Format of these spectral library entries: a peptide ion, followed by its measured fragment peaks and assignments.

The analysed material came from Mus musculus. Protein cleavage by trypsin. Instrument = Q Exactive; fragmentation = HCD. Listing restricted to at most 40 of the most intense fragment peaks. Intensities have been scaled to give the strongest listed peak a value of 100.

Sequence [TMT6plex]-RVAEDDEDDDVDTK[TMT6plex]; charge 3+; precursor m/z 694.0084
102.055  10% (imm(E))
116.071  8%
144.102  9%
158.118  74%
170.118  8%
172.133  7%
184.133  11%
186.076  27%
188.128  34%
193.639  9% (b1 2+)
200.128  8%
230.170  34% (whole tag)
231.061  12% (int(DD))
244.154  8%
321.166  11%
329.217  14%
343.213  15% (b4 2+)
364.734  11%
373.196  15%
375.249  15%
376.275  27% (y1)
377.192  24%
386.271  7% (b1)
400.727  78% (b5 2+)
422.248  12%
458.240  100% (b6 2+)
468.314  12% (b2-NH3)
477.324  96% (y2)
522.763  11% (b7 2+)
539.350  16% (b3-NH3)
562.369  10%
580.275  41% (b8 2+)
592.350  61% (y3)
637.789  28% (b9 2+)
668.393  11% (b4-NH3)
691.420  19% (y4)
783.418  7% (b5-NH3)
806.448  9% (y5)
898.449  9% (b6-NH3)
915.472  11% (b6)
Assignment confidence: 0.99

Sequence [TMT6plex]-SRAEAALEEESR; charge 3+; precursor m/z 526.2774
102.056  19% (imm(E))
114.092  11%
144.102  15%
158.093  16% (y1-NH3)
158.118  100%
170.118  9%
175.119  23% (y1)
184.134  9%
186.077  10%
188.128  62%
202.144  9%
228.160  10%
230.139  8%
230.171  9% (whole tag)
241.083  8%
244.155  10%
262.151  48% (y2)
271.202  9%
321.166  9%
323.198  11%
337.196  15% (b4 2+)
344.231  9%
347.218  9%
375.250  21%
394.236  9%
408.233  11% (b6 2+)
434.250  11%
450.776  8%
459.805  19%
464.775  13% (b7 2+)
515.299  8%
520.238  11% (y4)
529.296  24% (b8 2+)
562.372  11%
593.818  16% (b9 2+)
649.280  11% (y5)
656.357  16% (b4-NH3)
675.455  9%
727.395  12% (b5-NH3)
798.433  9% (b6-NH3)
Assignment confidence: 0.99

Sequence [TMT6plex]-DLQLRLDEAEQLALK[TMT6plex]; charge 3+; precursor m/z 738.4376
110.072  54%
120.081  23%
156.077  15%
175.119  12%
186.153  9%
207.088  9%
208.072  10%
225.099  24%
230.171  100% (whole tag)
301.244  10%
329.239  30%
345.197  28% (b1)
376.276  100% (y1)
428.267  10% (b5 2+)
442.323  20%
458.281  11% (b2)
489.361  47% (y2)
506.331  9%
542.323  45% (b7 2+)
543.372  19% (y3-NH3)
560.397  42% (y3)
576.393  51%
586.341  33% (b3)
614.408  26%
673.482  15% (y4)
691.420  33%
692.886  9%
693.389  11%
699.425  9% (b4)
706.882  24% (b10 2+)
761.478  14%
770.911  20% (b11 2+)
771.414  27% (b11 2+ iso1)
804.503  29%
827.457  13% (b12 2+)
935.559  10%
990.547  13%
1029.093  12%
1030.091  17%
1047.571  11%
Assignment confidence: 0.99